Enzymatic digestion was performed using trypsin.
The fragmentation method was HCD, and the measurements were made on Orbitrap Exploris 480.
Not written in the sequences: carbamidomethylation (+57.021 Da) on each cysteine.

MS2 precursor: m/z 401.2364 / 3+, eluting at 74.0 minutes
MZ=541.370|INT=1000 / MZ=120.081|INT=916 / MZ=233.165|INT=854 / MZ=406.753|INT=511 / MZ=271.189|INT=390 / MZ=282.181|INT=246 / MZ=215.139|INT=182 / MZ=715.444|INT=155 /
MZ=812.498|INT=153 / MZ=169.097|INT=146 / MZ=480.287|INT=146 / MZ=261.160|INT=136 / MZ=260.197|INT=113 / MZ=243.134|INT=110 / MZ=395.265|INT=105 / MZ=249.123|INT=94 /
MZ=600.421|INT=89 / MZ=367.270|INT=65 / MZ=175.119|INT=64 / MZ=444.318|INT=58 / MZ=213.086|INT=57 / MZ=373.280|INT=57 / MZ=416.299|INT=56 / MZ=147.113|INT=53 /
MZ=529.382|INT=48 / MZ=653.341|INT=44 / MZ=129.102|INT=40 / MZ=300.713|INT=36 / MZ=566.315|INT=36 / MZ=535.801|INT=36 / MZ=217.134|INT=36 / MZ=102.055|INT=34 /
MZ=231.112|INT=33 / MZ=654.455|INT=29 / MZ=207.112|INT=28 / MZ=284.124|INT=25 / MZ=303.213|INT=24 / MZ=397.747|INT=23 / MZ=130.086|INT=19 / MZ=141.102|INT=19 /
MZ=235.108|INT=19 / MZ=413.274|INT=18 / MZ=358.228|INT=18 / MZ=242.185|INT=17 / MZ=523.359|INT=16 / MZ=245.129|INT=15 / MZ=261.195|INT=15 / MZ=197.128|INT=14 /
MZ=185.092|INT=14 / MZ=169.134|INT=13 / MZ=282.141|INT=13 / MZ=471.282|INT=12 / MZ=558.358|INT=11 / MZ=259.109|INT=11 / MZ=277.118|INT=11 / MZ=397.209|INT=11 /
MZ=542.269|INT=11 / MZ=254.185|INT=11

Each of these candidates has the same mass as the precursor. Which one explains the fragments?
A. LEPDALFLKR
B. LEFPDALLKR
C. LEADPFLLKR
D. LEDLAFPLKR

B, sequence LEFPDALLKR.

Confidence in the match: 99%
Fragment matches: 120.081 imm F, 406.753 y7^2, 215.139 a2, 715.444 y6, 812.498 y7, 480.287 y8^2, 243.134 b2, 600.421 y5, 175.119 y1, 416.299 y3, 529.382 y4, 300.713 y5^2, 535.801 y9-H2O^2, 102.055 imm E, 284.124 internal-PDA, 303.213 y2, 397.747 y7-H2O^2, 358.228 y6^2, 471.282 y8-H2O^2, 397.209 internal-PDAL